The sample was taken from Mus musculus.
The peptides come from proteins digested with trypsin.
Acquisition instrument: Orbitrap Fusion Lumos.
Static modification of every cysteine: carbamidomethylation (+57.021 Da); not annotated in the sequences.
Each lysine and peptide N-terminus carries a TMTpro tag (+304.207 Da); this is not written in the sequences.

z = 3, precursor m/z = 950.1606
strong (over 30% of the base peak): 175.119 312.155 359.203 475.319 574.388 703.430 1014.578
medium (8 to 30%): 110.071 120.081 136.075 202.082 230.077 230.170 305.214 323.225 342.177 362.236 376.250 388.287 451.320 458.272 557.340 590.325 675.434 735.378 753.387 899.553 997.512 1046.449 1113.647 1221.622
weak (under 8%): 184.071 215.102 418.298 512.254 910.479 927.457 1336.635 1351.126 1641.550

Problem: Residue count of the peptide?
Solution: 24 residues.

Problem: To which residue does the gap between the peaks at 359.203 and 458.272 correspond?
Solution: Taking the difference yields 99.069, in agreement with valine (V), residue mass 99.068.

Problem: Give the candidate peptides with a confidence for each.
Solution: GLVEPVDVVDNADGTQTVNYVPSR
Probability: 0.99

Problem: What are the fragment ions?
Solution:
136.08 Y immonium
175.12 y1
202.08 internal DN-CO
215.10 internal VD
230.08 internal DN
305.21 whole tag
312.16 internal PVD
342.18 y3-NH3
359.20 y3
362.24 b1
458.27 y4
475.32 b2
574.39 b3
675.43 a4
703.43 b4
735.38 y6
899.55 b6
1014.58 b7
1113.65 b8
1221.62 y11

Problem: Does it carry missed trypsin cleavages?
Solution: None present.

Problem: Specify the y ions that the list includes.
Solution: y1, y3, y4, y6 and y11.